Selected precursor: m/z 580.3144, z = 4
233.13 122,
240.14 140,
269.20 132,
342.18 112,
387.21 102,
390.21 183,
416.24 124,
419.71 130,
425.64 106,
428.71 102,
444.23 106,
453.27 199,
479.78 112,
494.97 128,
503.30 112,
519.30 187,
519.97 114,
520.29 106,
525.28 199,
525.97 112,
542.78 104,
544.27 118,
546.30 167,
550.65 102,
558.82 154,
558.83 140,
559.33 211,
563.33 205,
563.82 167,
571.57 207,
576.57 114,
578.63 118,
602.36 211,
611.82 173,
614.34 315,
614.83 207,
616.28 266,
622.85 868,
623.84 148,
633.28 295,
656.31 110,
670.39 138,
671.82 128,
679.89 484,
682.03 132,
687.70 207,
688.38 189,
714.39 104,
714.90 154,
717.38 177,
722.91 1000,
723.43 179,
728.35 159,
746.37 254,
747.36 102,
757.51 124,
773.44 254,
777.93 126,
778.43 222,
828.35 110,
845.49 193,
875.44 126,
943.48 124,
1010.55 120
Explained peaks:
390.21: y3
503.30: y4
602.36: y5
717.38: y6
845.49: y7
479.78: y8++
558.82: y10++
622.85: y11++
453.27: y12+++
722.91: y13++
687.70: y18+++
633.28: b5
746.37: b6
614.34: y11-NH3++
670.39: y12-H2O++
714.39: y13-NH3++
777.93: y14-H2O++
778.43: y14-NH3++
240.14: b2-H2O
428.71: b7-H2O++
559.33: y10++ 13C
Peptide candidates:
  EKPYDLQSLQSALKDVITNR	99%
Molecular formula: C101H168N28O34; Monoisotopic mass: 2317.2278 Da; Precursor mass error: +0.3 ppm; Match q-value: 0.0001; Species: Bos taurus; Neutral mass: 2317.228 Da

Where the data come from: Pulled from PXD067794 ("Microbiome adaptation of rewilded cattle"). The sample analysed here came from Bos taurus. The study examines the gut microbiome of a herd of rewilded cattle foraging on forest plants, grasses and seaweeds, using metagenomics, metaproteomics and plant DNA sequencing. Faecal samples from one collection period were analysed by metaproteomics to see which forages are digested and how microbial functions look. The sample: material: feces; setting: rewilded free-ranging herd, forest and coastal foraging; extract: microbial cell protein, in-gel tryptic digest. Digested with trypsin. Measured on timsTOF Pro.